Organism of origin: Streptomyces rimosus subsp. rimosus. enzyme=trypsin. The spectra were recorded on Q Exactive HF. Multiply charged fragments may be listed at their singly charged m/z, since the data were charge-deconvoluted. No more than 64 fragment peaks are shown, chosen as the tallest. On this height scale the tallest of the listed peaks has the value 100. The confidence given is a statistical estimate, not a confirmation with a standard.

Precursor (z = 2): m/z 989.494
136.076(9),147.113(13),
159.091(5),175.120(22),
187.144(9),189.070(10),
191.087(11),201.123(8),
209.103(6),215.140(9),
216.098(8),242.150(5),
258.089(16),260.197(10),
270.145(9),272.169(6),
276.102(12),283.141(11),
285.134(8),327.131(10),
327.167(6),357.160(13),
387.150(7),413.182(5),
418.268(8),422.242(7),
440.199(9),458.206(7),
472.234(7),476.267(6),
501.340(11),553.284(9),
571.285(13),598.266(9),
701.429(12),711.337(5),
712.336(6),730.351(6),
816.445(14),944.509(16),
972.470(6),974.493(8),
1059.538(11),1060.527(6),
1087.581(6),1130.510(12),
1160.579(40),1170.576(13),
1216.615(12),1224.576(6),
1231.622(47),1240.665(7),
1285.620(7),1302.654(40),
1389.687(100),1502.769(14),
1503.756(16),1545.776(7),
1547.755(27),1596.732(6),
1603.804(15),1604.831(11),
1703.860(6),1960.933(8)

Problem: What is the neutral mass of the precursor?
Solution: By the relation M = (m/z − 1.00728) × 2, M is 1976.973 Da.

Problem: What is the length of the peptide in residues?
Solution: 19 amino acid residues.

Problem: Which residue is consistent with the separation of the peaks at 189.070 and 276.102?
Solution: Subtraction gives 87.032, which matches the residue mass of serine (S) (87.032).

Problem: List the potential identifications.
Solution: GMSVTISAATDQDAEQILK (0.99)

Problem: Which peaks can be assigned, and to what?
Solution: 147.113: y1, 187.144: int. TI-CO, 189.070: b2, 201.123: int. VT, 215.140: int. TI, 242.150: int. QI, 258.089: b3-H2O, 260.197: y2, 276.102: b3, 357.160: b4-H2O, 458.206: b5-H2O, 501.340: y4, 571.285: b6-H2O, 701.429: y6, 816.445: y7, 944.509: y8, 1059.538: y9, 1160.579: y10, 1231.622: y11, 1285.620: y12-NH3, 1302.654: y12, 1389.687: y13, 1502.769: y14, 1603.804: y15

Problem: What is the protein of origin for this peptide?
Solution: Acetyltransferase (SRIMR7_33955, A0ABY3ZAI7), residues 2 to 20.

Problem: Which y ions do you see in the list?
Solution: y1, y2, y4, y6, y7, y8, y9, y10, y11, y12, y13, y14 and y15.

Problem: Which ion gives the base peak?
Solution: The annotation at m/z 1389.687 is y13, which stands for the last 13 residues (SAATDQDAEQILK), charge 1+.

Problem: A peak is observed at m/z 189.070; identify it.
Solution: The ion b2 accounts for m/z 189.070: the first 2 residues (GM), charge 1+.